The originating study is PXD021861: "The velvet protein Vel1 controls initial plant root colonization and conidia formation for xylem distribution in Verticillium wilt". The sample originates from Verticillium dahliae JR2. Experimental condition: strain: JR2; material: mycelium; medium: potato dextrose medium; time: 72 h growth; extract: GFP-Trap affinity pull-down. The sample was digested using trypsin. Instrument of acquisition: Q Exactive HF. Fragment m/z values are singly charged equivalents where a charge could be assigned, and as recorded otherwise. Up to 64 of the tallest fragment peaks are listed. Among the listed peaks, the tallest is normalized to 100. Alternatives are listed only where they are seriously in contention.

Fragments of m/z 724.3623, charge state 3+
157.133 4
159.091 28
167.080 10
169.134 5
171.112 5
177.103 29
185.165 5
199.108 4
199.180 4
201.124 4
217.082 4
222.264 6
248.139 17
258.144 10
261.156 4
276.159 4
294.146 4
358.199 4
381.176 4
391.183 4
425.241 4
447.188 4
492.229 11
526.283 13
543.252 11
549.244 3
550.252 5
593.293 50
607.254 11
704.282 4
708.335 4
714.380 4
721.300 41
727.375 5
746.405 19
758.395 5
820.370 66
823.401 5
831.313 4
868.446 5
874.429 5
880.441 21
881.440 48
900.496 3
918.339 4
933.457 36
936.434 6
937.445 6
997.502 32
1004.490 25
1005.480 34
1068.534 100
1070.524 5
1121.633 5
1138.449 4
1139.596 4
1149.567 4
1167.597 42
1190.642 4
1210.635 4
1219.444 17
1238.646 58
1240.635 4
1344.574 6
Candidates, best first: {"[-17.0265]-QTVLTGREEAVAIVNDTDEK": "high, 99%"}
Molecular formula: C91H151N25O36; Theoretical neutral mass: 2170.0754 Da; Mass error: -4.7 ppm; Explained intensity: 54%; Bonds covered: 13 of 19; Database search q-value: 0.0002; Observed mass: 2170.065 Da; Order not shown by the fragments: Q1-L4, G6-E8, E19-K20
What each peak is: 276.16 [y2], 391.18 [y3], 492.23 [y4], 607.25 [y5], 721.30 [y6], 820.37 [y7], 933.46 [y8], 1004.49 [y9], 823.40 [y15(2+)], 425.24 [b4], 526.28 [b5], 868.45 [b8], 997.50 [b9], 1068.53 [b10], 1167.60 [b11], 1238.65 [b12], 258.14 [y2-18], 704.28 [y6-17], 708.34 [y13-17(2+)], 294.15 [b3-18], 171.11 [internal-AV], 201.12 [internal-TV], 217.08 [internal-DT]